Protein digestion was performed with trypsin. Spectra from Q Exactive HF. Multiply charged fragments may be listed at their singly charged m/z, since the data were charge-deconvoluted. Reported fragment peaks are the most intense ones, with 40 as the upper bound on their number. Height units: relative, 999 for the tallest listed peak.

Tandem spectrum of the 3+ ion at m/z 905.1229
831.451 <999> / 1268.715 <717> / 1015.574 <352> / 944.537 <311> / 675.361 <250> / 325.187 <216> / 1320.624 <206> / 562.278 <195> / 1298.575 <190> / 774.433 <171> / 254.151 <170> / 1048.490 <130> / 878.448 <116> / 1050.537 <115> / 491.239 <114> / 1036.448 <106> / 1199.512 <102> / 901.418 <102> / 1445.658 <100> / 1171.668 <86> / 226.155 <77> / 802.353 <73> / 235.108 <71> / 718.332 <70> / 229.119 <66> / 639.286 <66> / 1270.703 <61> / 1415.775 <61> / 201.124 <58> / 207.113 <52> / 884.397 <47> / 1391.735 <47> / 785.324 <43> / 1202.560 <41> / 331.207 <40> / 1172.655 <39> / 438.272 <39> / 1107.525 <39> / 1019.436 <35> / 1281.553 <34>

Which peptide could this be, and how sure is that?
* SFYPGQGNNAYVFPGVALGVIAC(+57.02)GVR	99%

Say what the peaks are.
a2 at 207.113, b2 at 235.108, int. PGV at 254.151, int. PGVA at 325.187, y3 at 331.207, int. PGVAL at 438.272, y4 at 491.239, y5 at 562.278, y6 at 675.361, y7 at 774.433, y8 at 831.451, y9 at 944.537, y10 at 1015.574, b10 at 1036.448, y12 at 1171.668, b11 at 1199.512, y13 at 1268.715, b12-17 at 1281.553, b12 at 1298.575, y14 at 1415.775, b13 at 1445.658

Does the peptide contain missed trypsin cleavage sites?
No site was missed.

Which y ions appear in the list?
y3, y4, y5, y6, y7, y8, y9, y10, y12, y13 and y14.

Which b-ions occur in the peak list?
b2, b10, b11, b12 and b13.